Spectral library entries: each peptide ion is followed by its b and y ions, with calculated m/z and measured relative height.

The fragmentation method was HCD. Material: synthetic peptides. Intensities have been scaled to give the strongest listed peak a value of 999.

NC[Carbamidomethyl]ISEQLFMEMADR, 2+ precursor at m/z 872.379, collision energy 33
175.119[999] <y1>
275.081[387] <b2>
388.165[136] <b3>
492.223[47] <y4>
752.307[55] <y6>
899.375[130] <y7>
1012.459[66] <y8>
1356.592[88] <y11>

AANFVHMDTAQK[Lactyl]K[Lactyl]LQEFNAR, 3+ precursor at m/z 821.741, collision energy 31
175.119[456] <y1>
246.156[157] <y2>
257.124[136] <b3>
360.199[435] <y3>
404.193[52] <b4>
439.230[101] <y7^2+>
503.261[114] <b5>
507.267[389] <y4>
529.740[34] <b10^2+>
539.288[101] <y8^2+>
593.769[37] <b11^2+>
636.310[701] <y5>
639.346[103] <y9^2+>
640.320[224] <b6>
693.827[98] <b12^2+>
764.369[999] <y6>
771.361[215] <b7>
793.885[43] <b13^2+>
877.453[934] <y7>
886.388[194] <b8>
912.451[56] <y14^2+>
914.457[19] <b15^2+>
980.981[35] <y15^2+>
987.435[155] <b9>
1030.515[36] <y16^2+>
1058.472[214] <b10>
1077.569[383] <y8>
1145.052[15] <b19^2+>
1186.531[388] <b11>
1196.589[17] <y19^2+>
1277.685[166] <y9>
1386.647[300] <b12>
1476.781[3] <y11>
1586.763[30] <b13>

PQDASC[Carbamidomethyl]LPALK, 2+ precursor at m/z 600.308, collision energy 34
147.113[425] <y1>
226.119[477] <b2>
260.197[257] <y2>
331.234[44] <y3>
341.146[325] <b3>
351.204[32] <y6^2+>
412.183[170] <b4>
428.287[999] <y4>
499.215[45] <b5>
541.371[104] <y5>
659.245[97] <b6>
701.401[136] <y6>
772.329[161] <b7>
788.433[172] <y7>
859.471[209] <y8>
940.419[61] <b9>
974.498[705] <y9>
1102.556[232] <y10>

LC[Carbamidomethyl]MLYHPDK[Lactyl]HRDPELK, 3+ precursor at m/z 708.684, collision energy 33
147.113[720] <y1>
260.197[453] <y2>
486.292[999] <y4>
653.841[679] <y10^2+>
722.371[445] <y11^2+>
803.902[497] <y12^2+>
860.444[320] <y13^2+>
925.965[966] <y14^2+>
1306.675[659] <y10>

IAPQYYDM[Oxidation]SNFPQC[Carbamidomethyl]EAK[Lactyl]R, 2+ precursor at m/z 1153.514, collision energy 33
175.119[940] <y1>
185.128[206] <b2>
375.235[556] <y2>
410.240[120] <b4>
446.272[999] <y3>
573.303[190] <b5>
575.315[429] <y4>
1571.683[382] <b13>

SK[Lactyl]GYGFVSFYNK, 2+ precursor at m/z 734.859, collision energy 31
147.113[340] <y1>
261.156[485] <y2>
288.155[952] <b2>
345.177[999] <b3>
424.219[516] <y3>
449.719[11] <b8^2+>
481.243[28] <y8^2+>
508.240[25] <b4>
523.253[14] <b9^2+>
565.262[48] <b5>
571.287[211] <y4>
604.785[19] <b10^2+>
658.320[565] <y5>
691.343[21] <y11^2+>
757.388[264] <y6>
811.398[24] <b7>
898.430[5] <b8>
904.456[135] <y7>
961.478[756] <y8>
1124.541[218] <y9>
1181.563[860] <y10>
1322.605[10] <b11>

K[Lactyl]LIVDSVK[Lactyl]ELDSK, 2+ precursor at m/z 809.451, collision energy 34
147.113[77] <y1>
234.145[215] <y2>
314.207[999] <b2>
349.172[151] <y3>
427.292[674] <b3>
462.256[240] <y4>
526.360[30] <b4>
591.298[244] <y5>
641.387[16] <b5>
791.415[288] <y6>
890.483[91] <y7>
977.515[250] <y8>
1092.542[511] <y9>
1191.610[571] <y10>
1304.694[501] <y11>
1417.778[88] <y12>